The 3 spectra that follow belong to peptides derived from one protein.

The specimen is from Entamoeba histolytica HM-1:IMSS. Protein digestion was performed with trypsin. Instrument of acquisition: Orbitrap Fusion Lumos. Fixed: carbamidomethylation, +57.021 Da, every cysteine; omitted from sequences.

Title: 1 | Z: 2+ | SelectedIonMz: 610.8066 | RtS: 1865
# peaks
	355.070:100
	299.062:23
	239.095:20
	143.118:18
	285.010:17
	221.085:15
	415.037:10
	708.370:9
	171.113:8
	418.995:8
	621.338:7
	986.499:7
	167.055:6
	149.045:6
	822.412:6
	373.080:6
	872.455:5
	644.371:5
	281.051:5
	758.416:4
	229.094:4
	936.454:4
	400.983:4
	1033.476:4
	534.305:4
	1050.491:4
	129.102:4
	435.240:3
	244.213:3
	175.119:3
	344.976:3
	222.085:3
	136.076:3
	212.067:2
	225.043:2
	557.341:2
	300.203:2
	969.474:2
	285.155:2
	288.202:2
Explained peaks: a(2) (143.118); y(6) (708.370); b(2) (171.113); y(5) (621.338); y(9)-64 (986.499); y(7) (822.412); y(8)-64 (872.455); y(6)-64 (644.371); y(7)-64 (758.416); y(8) (936.454); y(9)-17 (1033.476); y(4) (534.305); y(9) (1050.491); y(3) (435.240); y(1) (175.119); y(5)-64 (557.341); b(3) (285.155); y(2) (288.202)
Top candidate: AVNNNSSVM(+15.99)LR
How sure: 99%

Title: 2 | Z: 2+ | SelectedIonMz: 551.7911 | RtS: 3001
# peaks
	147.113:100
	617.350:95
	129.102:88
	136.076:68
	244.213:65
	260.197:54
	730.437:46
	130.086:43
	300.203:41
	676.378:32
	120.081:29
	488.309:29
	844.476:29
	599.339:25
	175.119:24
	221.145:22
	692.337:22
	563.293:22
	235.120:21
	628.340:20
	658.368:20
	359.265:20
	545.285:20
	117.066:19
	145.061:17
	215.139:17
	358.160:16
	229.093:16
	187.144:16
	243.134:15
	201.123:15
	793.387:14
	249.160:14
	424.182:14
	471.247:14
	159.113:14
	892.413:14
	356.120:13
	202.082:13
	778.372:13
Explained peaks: y(1) (147.113); y(5) (617.350); y(1)-18 (129.102); y(2) (260.197); y(6) (730.437); y(1)-17 (130.086); y(4) (488.309); y(7) (844.476); y(5)-18 (599.339); y(3) (359.265); a(2) (117.066); b(2) (145.061); internal-IE-28 (215.139); internal-EEV (358.160); internal-NN (229.093); internal-IE (243.134); y(8)-17(2+) (471.247); b(4)-17 (356.120); internal-SN (202.082)
Top candidate: GSNNIEEVLK
How sure: 99%

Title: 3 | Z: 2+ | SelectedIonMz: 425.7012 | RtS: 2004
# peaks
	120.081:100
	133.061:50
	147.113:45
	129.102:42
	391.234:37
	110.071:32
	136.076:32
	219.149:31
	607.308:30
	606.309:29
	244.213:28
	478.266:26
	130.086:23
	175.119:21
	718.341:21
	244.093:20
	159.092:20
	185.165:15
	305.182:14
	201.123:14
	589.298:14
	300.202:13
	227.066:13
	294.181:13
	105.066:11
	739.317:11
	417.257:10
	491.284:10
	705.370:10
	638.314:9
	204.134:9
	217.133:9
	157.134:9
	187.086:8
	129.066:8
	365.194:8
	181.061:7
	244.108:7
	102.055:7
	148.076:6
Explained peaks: immonium F (120.081); y(1) (147.113); y(1)-18 (129.102); y(3) (391.234); y(5) (607.308); y(4) (478.266); y(1)-17 (130.086); y(6)-17 (718.341); b(2) (244.093); y(5)-18 (589.298); b(2)-17 (227.066); y(2) (294.181); immonium E (102.055)
Top candidate: DQESPFK
How sure: 99%

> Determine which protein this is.
BRO1 domain-containing protein (EHI_167710, C4M7Z2).

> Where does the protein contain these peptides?
AVNNNSSVMLR (199-209), DQESPFK (319-325), GSNNIEEVLK (396-405).

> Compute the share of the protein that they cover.
Of 919 residues, they cover 28 (3%).